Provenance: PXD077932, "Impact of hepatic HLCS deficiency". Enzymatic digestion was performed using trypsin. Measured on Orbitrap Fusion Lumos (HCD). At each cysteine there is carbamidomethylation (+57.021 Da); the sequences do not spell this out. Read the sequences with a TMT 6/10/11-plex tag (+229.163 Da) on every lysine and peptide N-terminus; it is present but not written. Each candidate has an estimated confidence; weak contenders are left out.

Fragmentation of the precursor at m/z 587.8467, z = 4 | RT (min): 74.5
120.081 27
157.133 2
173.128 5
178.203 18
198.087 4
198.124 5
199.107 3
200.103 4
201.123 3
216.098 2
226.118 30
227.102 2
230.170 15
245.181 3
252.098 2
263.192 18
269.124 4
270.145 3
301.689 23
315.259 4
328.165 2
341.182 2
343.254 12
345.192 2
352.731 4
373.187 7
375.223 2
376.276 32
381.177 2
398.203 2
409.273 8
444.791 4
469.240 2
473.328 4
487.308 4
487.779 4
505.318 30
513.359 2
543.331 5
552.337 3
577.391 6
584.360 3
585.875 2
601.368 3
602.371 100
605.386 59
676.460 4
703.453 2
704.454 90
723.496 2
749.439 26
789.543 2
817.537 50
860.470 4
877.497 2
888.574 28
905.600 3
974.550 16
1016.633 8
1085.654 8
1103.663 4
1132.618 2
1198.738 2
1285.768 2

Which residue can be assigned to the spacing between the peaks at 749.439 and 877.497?
The two peaks differ by 128.058; this matches glutamine (Q), residue mass 128.059.

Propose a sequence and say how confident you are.
1. IYVVLAQSISAPQFPEK [almost certain]

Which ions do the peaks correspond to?
imm. F 120.081 | int SI-CO 173.128 | int QS-H2O 198.087 | int PQ-CO 198.124 | int PE-CO 199.107 | int AQ 200.103 | int SI 201.123 | int QS 216.098 | int PQ 226.118 | int PE 227.102 | cleaved tag 230.170 | y3 2+ 301.689 | a1 315.259 | b1 343.254 | int PQF 373.187 | y4 2+ 375.223 | y1 376.276 | y2-H2O 487.308 | y6 2+ 487.779 | y2 505.318 | a3 577.391 | y3-H2O 584.360 | y3 602.371 | b3 605.386 | a4 676.460 | b4 704.454 | y4 749.439 | a5 789.543 | b5 817.537 | y5-NH3 860.470 | y5 877.497 | b6 888.574 | y6 974.550 | b7 1016.633 | b8-H2O 1085.654 | b8 1103.663 | y8 1132.618 | b9-H2O 1198.738 | b10-H2O 1285.768

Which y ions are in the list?
y1, y2, y3, y4, y5, y6 and y8.

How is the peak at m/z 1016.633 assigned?
Peak at m/z 1016.633, assigned b7: the first 7 residues (IYVVLAQ), charge 1+.

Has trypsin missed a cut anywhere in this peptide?
None present.